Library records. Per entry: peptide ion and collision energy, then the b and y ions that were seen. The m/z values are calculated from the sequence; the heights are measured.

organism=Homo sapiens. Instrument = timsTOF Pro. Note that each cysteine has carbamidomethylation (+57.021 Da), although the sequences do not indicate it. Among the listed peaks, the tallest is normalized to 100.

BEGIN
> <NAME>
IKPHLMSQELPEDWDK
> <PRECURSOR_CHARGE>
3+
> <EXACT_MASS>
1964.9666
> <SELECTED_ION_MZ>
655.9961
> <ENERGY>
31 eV
         m/z    abundance        label
     262.140           20           y2
     395.174           52         y6^2
     448.219           18           y3
     451.716           47         y7^2
     468.260           52         b8^2
     476.298           46           b4
     532.781           47         b9^2
     563.246           54           y4
     589.324           47        b10^2
     692.289           39           y5
     720.423           28           b6
     789.341          100           y6
     807.455           19           b7
     862.901           63        y14^2
     902.425           40           y7
     935.513           32           b8
    1031.468           22           y8
    1064.556           26           b9
    1177.640           12          b10
    1377.599           19          y11
END

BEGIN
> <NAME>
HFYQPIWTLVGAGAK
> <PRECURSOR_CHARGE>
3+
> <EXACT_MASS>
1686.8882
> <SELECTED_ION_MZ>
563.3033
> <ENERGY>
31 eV
         m/z    abundance        label
     285.135           27           b2
     346.208           39           y4
     403.230           25           y5
     448.198           32           b3
     502.298           68           y6
     576.257          100           b4
     615.382           23           y7
     673.309           29           b5
     716.430           68           y8
     786.393           35           b6
     902.509           67           y9
    1073.520           31           b8
    1186.604           20           b9
END

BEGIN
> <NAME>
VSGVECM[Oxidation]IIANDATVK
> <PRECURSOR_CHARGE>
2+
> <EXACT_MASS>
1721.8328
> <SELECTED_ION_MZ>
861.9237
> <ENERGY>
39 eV
         m/z    abundance        label
     418.266           67           y4
     472.240           70           b5
     533.293           66           y5
     647.336           67           y6
     718.373           62           y7
     779.306           72           b7
     831.457           56           y8
     892.390           64           b8
     944.541           82           y9
    1005.474           81           b9
    1251.607          100          y11
END

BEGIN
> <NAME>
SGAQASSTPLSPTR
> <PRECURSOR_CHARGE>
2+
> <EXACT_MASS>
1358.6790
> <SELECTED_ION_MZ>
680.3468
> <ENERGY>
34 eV
         m/z    abundance        label
     216.098            6           b3
     344.156           16           b4
     373.219           43           y3
     415.194           22           b5
     460.251           16           y4
     502.226           11           b6
     573.336            3           y5
     589.258            7           b7
     670.388           96           y6
     690.305           14           b8
     771.436           43           y7
     787.358            3           b9
     858.468           40           y8
     900.442            7          b10
     945.500          100           y9
     987.474            5          b11
    1016.537           71          y10
    1144.596            5          y11
    1272.654            3          y13
END

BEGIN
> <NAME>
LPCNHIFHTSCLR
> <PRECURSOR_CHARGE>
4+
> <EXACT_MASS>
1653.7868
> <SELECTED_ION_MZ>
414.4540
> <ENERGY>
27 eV
         m/z    abundance        label
     460.724           94         y7^2
     535.266          100           y4
     604.287           23        b10^2
     622.277           42           b5
     636.313           79           y5
     773.372           51           y6
     920.441           84           y7
    1033.525           26           y8
END